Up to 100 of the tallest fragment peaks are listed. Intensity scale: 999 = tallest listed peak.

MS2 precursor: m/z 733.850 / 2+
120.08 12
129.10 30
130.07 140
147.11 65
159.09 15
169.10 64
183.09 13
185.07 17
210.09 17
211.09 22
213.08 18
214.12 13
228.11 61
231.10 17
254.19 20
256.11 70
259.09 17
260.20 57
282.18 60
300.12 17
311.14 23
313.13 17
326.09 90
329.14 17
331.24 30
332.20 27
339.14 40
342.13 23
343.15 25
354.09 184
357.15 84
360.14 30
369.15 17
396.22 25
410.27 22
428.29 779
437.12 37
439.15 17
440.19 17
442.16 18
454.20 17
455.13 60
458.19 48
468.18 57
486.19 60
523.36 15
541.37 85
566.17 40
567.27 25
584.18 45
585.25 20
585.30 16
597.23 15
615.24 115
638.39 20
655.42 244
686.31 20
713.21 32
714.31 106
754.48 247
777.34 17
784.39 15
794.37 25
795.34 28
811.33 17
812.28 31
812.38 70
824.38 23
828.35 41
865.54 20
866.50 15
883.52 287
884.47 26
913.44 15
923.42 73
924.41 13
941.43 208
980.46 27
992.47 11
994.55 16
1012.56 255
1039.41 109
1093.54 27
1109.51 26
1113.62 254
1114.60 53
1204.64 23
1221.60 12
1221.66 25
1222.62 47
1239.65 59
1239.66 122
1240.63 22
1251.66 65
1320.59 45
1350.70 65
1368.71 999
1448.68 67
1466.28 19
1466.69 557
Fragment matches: y1 at 147.11 | y2 at 260.20 | y3 at 331.24 | y4 at 428.29 | y5 at 541.37 | y6 at 655.42 | y7 at 754.48 | y8 at 883.52 | y9 at 1012.56 | y10 at 1113.62 | b2 at 354.09 | b3 at 455.13 | b4 at 584.18 | b5 at 713.21 | b6 at 812.28 | b8 at 1039.41 | b11 at 1320.59 | y1-H2O at 129.10 | y4-H2O at 410.27 | y6-NH3 at 638.39 | y8-NH3 at 866.50 | y9-H2O at 994.55 | b2-H3PO4 at 256.11 | b3-H3PO4 at 357.15 | b3-H2O at 437.12 | b4-H3PO4 at 486.19 | b4-H2O at 566.17 | b5-H3PO4 at 615.24 | b6-H3PO4 at 714.31 | b7-H3PO4 at 828.35 | b8-H3PO4 at 941.43 | b10-H3PO4 at 1109.51 | b11-H3PO4 at 1222.62 | a2 at 326.09 | precursor at 1466.69 | int(PA) at 169.10 | int(VN) at 214.12 | int(EE) at 259.09 | int(LPA) at 282.18 | int(TEE-H2O) at 342.13 | int(TEE) at 360.14 | int(NLPA) at 396.22 | imm W at 159.09
Leading candidate: S(+79.97)WTEEVNLPAIK
Est. probability: 0.99
PTMs: phosphorylation on S1
Bonds covered: 10 of 11
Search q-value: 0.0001

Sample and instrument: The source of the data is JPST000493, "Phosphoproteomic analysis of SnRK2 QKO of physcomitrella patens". The sample: organism: Physcomitrella patens. Cleaved with trypsin. Instrument used: TripleTOF 5600.